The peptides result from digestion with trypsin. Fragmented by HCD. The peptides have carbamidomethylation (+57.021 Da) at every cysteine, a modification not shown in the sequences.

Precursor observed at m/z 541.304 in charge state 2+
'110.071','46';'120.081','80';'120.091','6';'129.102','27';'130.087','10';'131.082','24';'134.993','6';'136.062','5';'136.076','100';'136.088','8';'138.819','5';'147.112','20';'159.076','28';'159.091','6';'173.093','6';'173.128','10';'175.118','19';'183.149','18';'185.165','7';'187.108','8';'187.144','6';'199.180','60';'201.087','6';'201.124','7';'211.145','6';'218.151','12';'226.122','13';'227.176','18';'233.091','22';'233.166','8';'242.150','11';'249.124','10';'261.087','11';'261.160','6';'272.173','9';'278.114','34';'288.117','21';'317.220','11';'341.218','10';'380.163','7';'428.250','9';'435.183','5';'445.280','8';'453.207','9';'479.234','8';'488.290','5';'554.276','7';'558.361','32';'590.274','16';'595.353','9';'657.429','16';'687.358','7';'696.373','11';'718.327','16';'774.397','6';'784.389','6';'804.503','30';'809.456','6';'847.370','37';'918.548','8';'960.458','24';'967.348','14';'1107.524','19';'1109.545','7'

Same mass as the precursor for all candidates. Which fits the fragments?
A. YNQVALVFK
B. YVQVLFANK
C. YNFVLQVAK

YNFVLQVAK, option C.

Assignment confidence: high, 99%
Matched peaks:
136.076 imm Y
120.081 imm F
278.114 b2
558.361 y5
804.503 y7
129.102 y1-H2O
147.112 y1
657.429 y6
218.151 y2
261.087 b2-NH3
317.220 y3
341.218 VLQ internal
130.087 y1-NH3
428.250 y4-NH3
918.548 y8
445.280 y4
201.124 y2-NH3
488.290 FVLQ internal